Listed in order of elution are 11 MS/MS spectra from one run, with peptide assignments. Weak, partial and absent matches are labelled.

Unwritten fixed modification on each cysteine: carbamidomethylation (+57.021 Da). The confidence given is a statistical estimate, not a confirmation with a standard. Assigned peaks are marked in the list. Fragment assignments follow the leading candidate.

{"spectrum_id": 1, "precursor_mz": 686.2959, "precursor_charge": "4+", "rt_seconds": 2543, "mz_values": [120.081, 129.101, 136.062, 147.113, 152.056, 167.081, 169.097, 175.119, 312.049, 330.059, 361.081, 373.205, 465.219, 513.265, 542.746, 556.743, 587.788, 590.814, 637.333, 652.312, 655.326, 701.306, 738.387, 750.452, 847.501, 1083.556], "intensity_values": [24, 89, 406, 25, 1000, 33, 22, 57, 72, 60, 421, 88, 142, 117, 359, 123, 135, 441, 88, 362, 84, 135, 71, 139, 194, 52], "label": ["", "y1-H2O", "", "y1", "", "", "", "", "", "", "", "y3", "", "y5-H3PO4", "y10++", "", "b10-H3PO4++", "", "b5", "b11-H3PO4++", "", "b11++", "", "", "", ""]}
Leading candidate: HIKEEPLS(ph)EEEPCTSTAIAS(ph)PEK
Match confidence: fairly confident, 85%
Elemental formula: C109H178N28O48P2S | Monoisotopic mass: 2741.1544 Da | Precursor neutral mass: 2741.154 Da

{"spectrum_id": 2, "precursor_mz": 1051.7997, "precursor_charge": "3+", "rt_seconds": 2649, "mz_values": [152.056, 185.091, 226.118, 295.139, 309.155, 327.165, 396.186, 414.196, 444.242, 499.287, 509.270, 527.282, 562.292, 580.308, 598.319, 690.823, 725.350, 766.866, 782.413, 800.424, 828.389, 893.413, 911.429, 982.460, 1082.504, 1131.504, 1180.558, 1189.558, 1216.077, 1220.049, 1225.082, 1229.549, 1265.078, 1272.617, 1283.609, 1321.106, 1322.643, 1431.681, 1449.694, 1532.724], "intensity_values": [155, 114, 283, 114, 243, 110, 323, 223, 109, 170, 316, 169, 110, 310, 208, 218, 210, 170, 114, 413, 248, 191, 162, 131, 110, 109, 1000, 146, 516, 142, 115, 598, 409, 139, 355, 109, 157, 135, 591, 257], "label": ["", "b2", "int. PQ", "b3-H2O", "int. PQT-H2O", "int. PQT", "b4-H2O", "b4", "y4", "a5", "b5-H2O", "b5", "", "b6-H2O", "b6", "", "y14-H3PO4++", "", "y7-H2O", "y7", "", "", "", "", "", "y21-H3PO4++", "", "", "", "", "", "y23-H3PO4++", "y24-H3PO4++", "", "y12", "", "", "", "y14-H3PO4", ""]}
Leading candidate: SPQTLAPVGEDAMKT(ph)PS(ph)PAAEDAREPEAK
Match confidence: fairly confident, 90%
Elemental formula: C126H207N35O53P2S | Monoisotopic mass: 3152.3774 Da | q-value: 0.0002 | Precursor neutral mass: 3152.377 Da

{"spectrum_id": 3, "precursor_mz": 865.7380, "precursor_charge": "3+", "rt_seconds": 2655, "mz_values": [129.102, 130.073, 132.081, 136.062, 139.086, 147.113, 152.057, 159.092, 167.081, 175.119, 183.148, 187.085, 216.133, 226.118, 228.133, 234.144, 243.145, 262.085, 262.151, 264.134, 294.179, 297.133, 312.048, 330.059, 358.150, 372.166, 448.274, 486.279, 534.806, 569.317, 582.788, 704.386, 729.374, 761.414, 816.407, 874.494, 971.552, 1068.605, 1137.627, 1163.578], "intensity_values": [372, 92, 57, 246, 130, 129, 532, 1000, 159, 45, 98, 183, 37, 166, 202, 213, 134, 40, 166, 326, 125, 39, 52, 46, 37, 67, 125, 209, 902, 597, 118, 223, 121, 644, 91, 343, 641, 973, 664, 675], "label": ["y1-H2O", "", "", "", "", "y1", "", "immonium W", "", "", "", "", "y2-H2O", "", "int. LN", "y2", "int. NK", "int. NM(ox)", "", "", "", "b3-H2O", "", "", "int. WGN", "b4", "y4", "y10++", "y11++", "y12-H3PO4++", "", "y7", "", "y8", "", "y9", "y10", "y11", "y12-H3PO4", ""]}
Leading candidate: GAWGNNM(ox)NSGLNKS(ph)PPLGGAQTISK
Match confidence: leaning, 80%
Runners-up: GAWGNNM(ox)NS(ph)GLNKSPPLGGAQTISK (doubtful, 10%)
These differ only in where the modification sits.
Precursor neutral mass: 2594.192 Da

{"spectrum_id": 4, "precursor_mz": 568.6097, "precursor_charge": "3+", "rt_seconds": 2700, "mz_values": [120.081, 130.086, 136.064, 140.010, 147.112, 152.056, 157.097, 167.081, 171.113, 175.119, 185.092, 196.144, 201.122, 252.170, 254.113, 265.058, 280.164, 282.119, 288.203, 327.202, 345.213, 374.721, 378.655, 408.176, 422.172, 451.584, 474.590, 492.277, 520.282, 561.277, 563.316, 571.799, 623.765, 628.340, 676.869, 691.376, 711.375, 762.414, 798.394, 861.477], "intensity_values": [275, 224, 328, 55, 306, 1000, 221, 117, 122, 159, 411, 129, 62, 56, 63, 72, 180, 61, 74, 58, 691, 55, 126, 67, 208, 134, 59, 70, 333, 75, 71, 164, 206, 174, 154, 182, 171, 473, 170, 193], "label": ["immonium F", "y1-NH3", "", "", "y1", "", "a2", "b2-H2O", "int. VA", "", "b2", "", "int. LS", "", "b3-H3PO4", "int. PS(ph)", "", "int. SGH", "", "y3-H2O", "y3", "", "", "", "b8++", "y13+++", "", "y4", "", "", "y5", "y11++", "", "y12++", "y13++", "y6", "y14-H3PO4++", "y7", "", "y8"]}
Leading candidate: SPS(ph)PLSGHVAQAFPTK
Match confidence: tentative, 60%
Runners-up: S(ph)PSPLSGHVAQAFPTK (tentative, 40%)
These differ only in where the modification sits.
Precursor neutral mass: 1702.807 Da

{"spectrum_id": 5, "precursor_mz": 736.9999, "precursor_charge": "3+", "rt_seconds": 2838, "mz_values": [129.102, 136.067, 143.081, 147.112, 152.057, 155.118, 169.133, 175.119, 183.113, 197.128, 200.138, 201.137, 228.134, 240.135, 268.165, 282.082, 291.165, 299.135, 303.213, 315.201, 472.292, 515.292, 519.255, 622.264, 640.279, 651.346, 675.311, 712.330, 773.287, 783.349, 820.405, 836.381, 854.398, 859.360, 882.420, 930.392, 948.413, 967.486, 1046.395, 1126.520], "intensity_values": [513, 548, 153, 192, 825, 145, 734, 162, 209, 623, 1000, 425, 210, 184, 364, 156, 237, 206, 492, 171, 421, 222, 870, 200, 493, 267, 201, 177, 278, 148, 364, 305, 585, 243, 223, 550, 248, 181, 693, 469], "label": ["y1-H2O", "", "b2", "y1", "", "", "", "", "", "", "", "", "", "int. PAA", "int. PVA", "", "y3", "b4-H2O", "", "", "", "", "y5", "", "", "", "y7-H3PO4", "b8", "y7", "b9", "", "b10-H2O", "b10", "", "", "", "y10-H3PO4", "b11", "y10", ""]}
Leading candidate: AASSPSNPAALPVASDSS(ph)PMGSK
Match confidence: leaning, 65%
Runners-up: AASSPSNPAALPVASDS(ph)SPMGSK (doubtful, 25%)
These differ only in where the modification sits.
Precursor neutral mass: 2207.978 Da

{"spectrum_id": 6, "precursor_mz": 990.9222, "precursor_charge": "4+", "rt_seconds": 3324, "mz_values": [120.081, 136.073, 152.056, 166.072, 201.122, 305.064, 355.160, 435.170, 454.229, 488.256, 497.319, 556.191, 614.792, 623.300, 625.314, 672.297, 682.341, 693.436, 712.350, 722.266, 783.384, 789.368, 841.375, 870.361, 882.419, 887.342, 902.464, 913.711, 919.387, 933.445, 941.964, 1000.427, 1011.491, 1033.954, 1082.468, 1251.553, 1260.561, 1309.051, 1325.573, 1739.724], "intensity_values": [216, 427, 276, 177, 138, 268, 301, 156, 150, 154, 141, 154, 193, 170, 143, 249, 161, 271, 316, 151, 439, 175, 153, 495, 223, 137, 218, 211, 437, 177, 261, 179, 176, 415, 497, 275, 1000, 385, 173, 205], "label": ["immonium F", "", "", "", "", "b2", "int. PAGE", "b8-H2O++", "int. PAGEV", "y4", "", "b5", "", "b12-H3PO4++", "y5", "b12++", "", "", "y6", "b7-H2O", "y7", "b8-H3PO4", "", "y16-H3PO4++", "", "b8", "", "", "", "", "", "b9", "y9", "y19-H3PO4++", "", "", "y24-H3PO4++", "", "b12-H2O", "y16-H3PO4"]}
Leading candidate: HS(ph)PPGPSFLNQTPAGEVVEVGDS(ph)DDEQEVASHQANR
Match confidence: fairly confident, 90%
Elemental formula: C159H244N48O67P2 | Monoisotopic mass: 3959.6637 Da | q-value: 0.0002 | Precursor neutral mass: 3959.660 Da

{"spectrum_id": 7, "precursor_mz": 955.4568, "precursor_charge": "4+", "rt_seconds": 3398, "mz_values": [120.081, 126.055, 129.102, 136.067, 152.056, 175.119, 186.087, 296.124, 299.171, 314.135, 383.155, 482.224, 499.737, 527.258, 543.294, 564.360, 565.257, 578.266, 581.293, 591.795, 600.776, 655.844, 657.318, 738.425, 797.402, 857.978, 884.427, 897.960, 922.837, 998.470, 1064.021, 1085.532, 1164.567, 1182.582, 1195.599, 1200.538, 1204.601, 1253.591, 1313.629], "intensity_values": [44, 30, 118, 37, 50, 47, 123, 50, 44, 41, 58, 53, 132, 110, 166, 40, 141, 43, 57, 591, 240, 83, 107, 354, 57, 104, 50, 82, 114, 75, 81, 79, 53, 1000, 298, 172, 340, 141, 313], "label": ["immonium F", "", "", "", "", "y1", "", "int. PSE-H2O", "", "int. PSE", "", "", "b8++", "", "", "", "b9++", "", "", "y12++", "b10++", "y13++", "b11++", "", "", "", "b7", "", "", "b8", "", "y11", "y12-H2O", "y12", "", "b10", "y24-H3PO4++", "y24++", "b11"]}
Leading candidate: KHNLFEDNMALPSES(ph)VSSLTDLKPPTGSNQASPAR
Match confidence: doubtful, 25%
Runners-up: KHNLFEDNMALPSESVS(ph)SLTDLKPPTGSNQASPAR (doubtful, 25%); KHNLFEDNMALPSESVSS(ph)LTDLKPPTGSNQASPAR (doubtful, 20%); KHNLFEDNMALPSESVSSLT(ph)DLKPPTGSNQASPAR (doubtful, 10%)
These differ only in where the modification sits.
Precursor neutral mass: 3817.798 Da

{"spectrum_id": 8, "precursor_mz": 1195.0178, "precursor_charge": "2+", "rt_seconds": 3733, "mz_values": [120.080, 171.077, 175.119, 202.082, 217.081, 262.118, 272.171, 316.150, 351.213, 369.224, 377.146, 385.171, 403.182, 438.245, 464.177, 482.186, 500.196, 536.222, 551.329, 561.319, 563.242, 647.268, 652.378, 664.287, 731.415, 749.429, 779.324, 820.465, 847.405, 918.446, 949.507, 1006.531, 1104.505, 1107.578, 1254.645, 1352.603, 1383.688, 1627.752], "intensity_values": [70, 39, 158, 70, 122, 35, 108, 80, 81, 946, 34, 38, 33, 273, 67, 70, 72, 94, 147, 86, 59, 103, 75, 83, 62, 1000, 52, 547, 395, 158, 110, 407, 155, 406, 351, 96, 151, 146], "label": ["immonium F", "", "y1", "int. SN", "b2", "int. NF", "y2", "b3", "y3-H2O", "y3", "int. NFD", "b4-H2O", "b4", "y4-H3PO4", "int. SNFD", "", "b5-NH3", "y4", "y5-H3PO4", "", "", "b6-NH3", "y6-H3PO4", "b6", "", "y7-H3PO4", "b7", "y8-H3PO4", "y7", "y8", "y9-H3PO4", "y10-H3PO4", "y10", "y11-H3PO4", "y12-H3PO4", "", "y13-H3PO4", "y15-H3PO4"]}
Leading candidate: TDVSNFDEEFTGEAPTLS(ph)PPR
Match confidence: confident, 99%
Elemental formula: C100H150N25O41P | Monoisotopic mass: 2388.0159 Da | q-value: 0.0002 | Precursor neutral mass: 2388.021 Da

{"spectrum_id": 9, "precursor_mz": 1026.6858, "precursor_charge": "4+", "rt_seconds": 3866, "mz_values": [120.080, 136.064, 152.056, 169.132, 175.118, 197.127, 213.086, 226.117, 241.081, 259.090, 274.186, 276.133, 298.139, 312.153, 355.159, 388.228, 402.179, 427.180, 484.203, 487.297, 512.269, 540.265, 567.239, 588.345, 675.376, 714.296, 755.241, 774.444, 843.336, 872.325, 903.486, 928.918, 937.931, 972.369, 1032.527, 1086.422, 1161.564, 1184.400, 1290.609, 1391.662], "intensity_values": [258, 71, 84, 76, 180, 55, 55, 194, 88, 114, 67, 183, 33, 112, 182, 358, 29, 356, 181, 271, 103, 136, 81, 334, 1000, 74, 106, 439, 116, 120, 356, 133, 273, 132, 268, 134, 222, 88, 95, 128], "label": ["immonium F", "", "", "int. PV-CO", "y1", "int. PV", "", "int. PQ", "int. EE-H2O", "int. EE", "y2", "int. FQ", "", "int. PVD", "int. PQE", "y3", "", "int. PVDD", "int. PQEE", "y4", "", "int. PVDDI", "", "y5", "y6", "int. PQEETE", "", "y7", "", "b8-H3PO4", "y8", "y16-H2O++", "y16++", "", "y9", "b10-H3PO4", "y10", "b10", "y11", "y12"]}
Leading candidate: ENDS(ph)SEEVDVFQGSSPVDDIPQEETEEEEVSTVNVR
Match confidence: doubtful, 35%
Runners-up: ENDSS(ph)EEVDVFQGSSPVDDIPQEETEEEEVSTVNVR (doubtful, 30%); ENDSSEEVDVFQGSS(ph)PVDDIPQEETEEEEVSTVNVR (doubtful, 20%); ENDSSEEVDVFQGS(ph)SPVDDIPQEETEEEEVSTVNVR (doubtful, 5%)
These differ only in where the modification sits.
Precursor neutral mass: 4102.714 Da

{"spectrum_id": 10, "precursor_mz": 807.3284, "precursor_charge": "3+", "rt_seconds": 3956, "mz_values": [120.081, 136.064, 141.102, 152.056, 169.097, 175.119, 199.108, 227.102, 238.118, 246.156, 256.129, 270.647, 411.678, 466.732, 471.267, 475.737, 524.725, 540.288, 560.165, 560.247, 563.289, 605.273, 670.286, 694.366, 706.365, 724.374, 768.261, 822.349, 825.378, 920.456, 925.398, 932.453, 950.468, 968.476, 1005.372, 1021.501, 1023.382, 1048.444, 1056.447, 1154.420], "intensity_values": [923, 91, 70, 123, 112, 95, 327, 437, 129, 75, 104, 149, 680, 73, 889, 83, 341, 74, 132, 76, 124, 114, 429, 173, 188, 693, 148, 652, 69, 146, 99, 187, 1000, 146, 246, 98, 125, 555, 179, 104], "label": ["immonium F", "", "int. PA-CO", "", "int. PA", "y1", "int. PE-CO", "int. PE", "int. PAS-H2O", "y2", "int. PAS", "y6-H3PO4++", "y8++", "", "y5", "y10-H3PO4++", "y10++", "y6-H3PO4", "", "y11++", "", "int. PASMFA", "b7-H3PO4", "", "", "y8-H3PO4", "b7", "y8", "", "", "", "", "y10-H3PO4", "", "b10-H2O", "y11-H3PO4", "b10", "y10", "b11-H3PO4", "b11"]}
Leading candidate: SAMDS(ph)PVPASMFAPEPSS(ph)PGAAR
Match confidence: leaning, 75%
Runners-up: S(ph)AMDSPVPASMFAPEPSS(ph)PGAAR (doubtful, 10%)
These differ only in where the modification sits.
Precursor neutral mass: 2418.963 Da

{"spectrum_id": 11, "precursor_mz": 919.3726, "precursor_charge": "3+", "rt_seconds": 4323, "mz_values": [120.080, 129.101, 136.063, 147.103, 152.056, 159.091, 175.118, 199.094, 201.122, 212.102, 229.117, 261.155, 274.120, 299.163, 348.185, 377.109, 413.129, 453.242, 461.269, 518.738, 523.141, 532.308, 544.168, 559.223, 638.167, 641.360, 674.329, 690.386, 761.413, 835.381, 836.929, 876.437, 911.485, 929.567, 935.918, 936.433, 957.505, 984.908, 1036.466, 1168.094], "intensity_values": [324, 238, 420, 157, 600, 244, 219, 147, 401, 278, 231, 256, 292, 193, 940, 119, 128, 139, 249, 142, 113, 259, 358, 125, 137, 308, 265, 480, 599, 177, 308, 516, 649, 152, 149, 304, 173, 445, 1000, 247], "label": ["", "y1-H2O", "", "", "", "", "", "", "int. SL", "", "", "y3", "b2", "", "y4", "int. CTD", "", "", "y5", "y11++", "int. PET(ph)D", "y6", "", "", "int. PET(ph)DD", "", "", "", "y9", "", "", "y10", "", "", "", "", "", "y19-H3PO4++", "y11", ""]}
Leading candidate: LCTDSLPET(ph)DDS(ph)LLCDAGTAISGGK
Match confidence: tentative, 50%
Runners-up: LCTDS(ph)LPETDDS(ph)LLCDAGTAISGGK (doubtful, 25%); LCT(ph)DSLPETDDS(ph)LLCDAGTAISGGK (doubtful, 5%); LCTDS(ph)LPET(ph)DDSLLCDAGTAISGGK (doubtful, 5%)
These differ only in where the modification sits.
Precursor neutral mass: 2755.096 Da

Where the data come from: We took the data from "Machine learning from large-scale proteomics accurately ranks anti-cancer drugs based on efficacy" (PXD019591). Sample organism: Homo sapiens. Experimental condition: material: cancer cell line. The peptides come from proteins digested with trypsin. Instrument of acquisition: Q Exactive Plus.